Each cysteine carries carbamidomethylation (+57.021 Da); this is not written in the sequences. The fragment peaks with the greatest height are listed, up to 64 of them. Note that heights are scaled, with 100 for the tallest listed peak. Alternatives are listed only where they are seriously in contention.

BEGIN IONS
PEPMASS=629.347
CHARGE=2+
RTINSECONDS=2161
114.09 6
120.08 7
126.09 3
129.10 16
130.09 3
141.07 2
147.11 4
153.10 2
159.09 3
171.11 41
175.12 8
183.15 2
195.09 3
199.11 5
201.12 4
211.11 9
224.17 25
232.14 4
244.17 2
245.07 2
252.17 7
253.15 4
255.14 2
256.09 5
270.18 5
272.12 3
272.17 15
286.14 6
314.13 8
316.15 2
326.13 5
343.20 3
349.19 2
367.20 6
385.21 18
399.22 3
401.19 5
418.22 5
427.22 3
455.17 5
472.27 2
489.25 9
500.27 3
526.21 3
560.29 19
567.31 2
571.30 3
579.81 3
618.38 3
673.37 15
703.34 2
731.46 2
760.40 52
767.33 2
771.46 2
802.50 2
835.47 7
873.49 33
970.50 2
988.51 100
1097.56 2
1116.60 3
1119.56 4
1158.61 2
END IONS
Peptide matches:
#1 (+42.01)-VKDISLAAWGR - tentative
#2 VK(+42.01)DISLAAWGR - doubtful
Positional isomers that this scan does not fully resolve.
Source protein: Adenosylhomocysteinase (ahcY, A5FJK3)
Location: 13-23
Species: Flavobacterium johnsoniae
Labelled peaks for the leading candidate: 175.12 = y1, 232.14 = y2, 418.22 = y3, 489.25 = y4, 560.29 = y5, 673.37 = y6, 760.40 = y7, 873.49 = y8, 988.51 = y9, 1116.60 = y10, 270.18 = b2, 385.21 = b3, 401.19 = y3-NH3, 970.50 = y9-H2O, 252.17 = b2-H2O, 253.15 = b2-NH3, 367.20 = b3-H2O, 567.31 = b5-H2O, 114.09 = a1, 201.12 = int. IS, 316.15 = int. DIS, 343.20 = int. SLAA, 159.09 = immonium W

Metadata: Sample: Flavobacterium johnsoniae UW101. The peptides come from proteins digested with trypsin. Run on Orbitrap Fusion Lumos.